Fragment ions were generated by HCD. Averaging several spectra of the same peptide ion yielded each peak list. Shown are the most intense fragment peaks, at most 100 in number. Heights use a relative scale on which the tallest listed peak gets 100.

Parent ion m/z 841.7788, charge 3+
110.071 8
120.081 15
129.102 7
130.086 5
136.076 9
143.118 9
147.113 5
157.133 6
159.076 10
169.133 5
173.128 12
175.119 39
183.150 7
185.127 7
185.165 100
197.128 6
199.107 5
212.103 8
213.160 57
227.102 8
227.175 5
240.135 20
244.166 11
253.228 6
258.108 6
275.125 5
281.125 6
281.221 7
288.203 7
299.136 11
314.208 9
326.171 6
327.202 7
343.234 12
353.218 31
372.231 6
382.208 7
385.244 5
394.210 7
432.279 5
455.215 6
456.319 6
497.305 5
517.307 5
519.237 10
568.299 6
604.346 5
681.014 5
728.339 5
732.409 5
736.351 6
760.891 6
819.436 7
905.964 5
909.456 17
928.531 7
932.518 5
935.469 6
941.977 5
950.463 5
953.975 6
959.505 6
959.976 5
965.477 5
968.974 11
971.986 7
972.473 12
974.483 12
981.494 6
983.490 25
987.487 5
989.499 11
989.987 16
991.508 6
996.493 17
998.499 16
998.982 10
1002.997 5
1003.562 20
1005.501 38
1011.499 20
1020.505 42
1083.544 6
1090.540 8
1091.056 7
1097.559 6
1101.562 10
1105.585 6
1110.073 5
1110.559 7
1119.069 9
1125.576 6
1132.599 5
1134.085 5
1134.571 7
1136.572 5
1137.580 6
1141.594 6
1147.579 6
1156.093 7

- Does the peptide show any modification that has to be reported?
  Affirmative: a potassium ion in place of a proton on D15.

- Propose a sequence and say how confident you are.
  IVTGIPGGSILPVYDALSQSTQIR with a potassium ion in place of a proton (+37.956 Da); the site is not settled
Posterior probability: 0.99
Other candidates: none close

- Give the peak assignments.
  136.076 Y immonium, 175.119 y1, 185.165 a2, 212.103 PGG internal, 213.160 b2, 288.203 y2, 299.136 PGGS internal, 314.208 b3, 353.218 b4-H2O, 517.307 y4, 604.346 y5, 732.409 y6, 819.436 y7, 905.964 y16-H2O++, 932.518 y8, 971.986 y18++, 972.473 y18++ 13C, 1003.562 y9, 1011.499 y19-H2O++, 1020.505 y19++, 1105.585 y21++, 1147.579 y22-NH3++, 1156.093 y22++

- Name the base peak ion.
  Identity of m/z 185.165: a2 - the first 2 residues (IV), charge 1+, minus CO.